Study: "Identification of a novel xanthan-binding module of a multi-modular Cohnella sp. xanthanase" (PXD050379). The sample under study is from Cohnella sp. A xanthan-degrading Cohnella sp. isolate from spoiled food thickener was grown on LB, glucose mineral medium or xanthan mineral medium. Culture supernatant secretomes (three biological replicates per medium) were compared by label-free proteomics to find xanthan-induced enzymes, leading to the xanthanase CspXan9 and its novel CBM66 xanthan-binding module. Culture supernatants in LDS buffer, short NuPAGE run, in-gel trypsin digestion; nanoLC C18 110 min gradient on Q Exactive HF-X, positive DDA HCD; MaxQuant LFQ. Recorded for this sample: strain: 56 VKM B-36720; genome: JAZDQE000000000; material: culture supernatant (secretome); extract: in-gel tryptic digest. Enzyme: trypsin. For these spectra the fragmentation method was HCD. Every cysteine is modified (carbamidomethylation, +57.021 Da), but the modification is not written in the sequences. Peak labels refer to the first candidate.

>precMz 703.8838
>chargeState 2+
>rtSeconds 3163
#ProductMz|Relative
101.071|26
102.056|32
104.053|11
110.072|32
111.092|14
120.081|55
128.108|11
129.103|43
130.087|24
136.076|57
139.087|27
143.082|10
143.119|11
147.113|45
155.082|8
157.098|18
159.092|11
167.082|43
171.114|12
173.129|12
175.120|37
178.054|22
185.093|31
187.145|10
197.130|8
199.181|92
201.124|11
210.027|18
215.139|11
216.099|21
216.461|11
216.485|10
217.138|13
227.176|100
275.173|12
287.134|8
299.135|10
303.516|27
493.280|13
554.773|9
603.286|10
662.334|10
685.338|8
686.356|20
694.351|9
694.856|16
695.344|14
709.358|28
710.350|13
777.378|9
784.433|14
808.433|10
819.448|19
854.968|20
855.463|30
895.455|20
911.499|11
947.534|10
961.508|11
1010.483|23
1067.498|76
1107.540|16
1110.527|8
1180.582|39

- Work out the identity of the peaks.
  147.113: y_1 +K
275.173: y_3 +GA
493.280: y_5 +FA
709.358: y_7 +TD
895.455: y_9 +SV
1010.483: y_10 +D
1067.498: y_11 +G
1180.582: y_12 +I
227.176: b_2 +IL
129.103: y_1-H2O
130.087: y_1-NH3
201.124: y_2-NH3
199.181: a_2
120.081: imm(F)

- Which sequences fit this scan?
  ILIGDSVTDFAGAK
Match probability: 99%
Other candidates: -

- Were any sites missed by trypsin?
  No site was missed.

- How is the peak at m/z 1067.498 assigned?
  Ion y_11 is the peak at m/z 1067.498: the last 11 residues (GDSVTDFAGAK), charge 1+.